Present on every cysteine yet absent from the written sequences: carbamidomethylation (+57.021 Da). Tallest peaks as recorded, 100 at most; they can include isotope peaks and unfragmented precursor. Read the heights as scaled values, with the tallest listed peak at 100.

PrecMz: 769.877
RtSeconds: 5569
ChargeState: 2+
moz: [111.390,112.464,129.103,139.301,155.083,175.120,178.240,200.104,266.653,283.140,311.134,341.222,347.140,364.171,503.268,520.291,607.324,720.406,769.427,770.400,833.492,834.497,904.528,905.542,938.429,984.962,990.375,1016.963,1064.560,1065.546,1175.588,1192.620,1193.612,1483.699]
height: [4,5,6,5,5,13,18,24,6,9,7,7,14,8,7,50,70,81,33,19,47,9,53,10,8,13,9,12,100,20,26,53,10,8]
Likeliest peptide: GAAM(ox)QCAILSPTFR (confidence 0.99)
Modified residues: oxidation on M4
Formula: C65H107N19O20S2
Monoisotopic mass: 1537.7381 Da
Bonds covered: 9 of 13
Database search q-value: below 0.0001
Source protein: Heat shock protein 110 (hsp-110, Q05036)
Neutral mass: 1537.739 Da
Residues whose order the peaks leave open: G1-A3, P11-F13
Matched peaks: 175.12 -> y1+; 520.29 -> y4+; 607.32 -> y5+; 720.41 -> y6+; 833.49 -> y7+; 904.53 -> y8+; 1064.56 -> y9+; 1192.62 -> y10+; 200.10 -> b3+; 347.14 -> b4+; 503.27 -> y4-NH3+; 1175.59 -> y10-NH3+; 283.14 -> b4-CH4SO+; 834.50 -> y7+ M+1

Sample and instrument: Species sampled: Caenorhabditis elegans. Sample details: material: whole body; genotype: wild type; treatment: Escherichia coli OP50 (control); time: 12 h post L4 (young adult); medium: peptone-free medium plates. For digestion, trypsin was used. MS/MS on Orbitrap Fusion Lumos, fragmentation by HCD.